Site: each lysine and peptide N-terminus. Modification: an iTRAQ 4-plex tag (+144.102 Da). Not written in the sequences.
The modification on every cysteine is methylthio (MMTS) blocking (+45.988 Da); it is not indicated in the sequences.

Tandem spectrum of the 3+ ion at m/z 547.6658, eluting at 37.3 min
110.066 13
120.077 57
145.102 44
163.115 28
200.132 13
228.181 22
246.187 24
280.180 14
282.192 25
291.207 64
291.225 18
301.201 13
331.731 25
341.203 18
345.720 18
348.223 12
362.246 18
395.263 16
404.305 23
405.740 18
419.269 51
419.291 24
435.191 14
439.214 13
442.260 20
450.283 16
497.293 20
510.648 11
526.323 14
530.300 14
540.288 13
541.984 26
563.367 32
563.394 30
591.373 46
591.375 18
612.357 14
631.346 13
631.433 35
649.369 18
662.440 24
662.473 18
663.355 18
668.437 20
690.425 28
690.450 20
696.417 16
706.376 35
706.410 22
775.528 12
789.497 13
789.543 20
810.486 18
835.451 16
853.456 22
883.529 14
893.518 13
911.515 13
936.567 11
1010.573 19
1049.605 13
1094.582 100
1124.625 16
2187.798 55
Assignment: GRPAGLNTVNLLK
Confidence in the match: 90%
Other candidates: n/a
Formula: C67[13C]6H129N21[15N]2O19 | Monoisotopic mass: 1639.9977 Da | Intensity explained: 17% | Bonds covered: 7 of 12 | Neutral mass: 1639.976 Da | Order not fixed by the main ion series: G1-A4, G5-L6, L12-K13
Peak assignments: 341.20 -> b2-NH3, 404.31 -> y2, 405.74 -> b7++, 497.29 -> b9-NH3++, 526.32 -> b4, 631.43 -> y4, 668.44 -> a6, 696.42 -> b6, 810.49 -> b7, 883.53 -> a8, 893.52 -> b8-H2O, 911.52 -> b8, 1010.57 -> b9, 1124.63 -> b10

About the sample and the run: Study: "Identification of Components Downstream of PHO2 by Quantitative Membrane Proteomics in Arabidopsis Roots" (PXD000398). Origin (species): Arabidopsis thaliana. Sample details: material: root; fraction: SCX fraction 48. Peptides were generated by digestion with trypsin. Data acquired on TripleTOF 5600.